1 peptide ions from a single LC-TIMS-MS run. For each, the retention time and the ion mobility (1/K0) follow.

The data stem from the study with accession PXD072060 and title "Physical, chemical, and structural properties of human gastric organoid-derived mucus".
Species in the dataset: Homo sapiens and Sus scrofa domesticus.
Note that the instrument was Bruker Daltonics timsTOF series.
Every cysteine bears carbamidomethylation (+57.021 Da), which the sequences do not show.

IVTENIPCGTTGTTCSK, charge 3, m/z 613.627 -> 1/K0 0.844, RT 32.5 min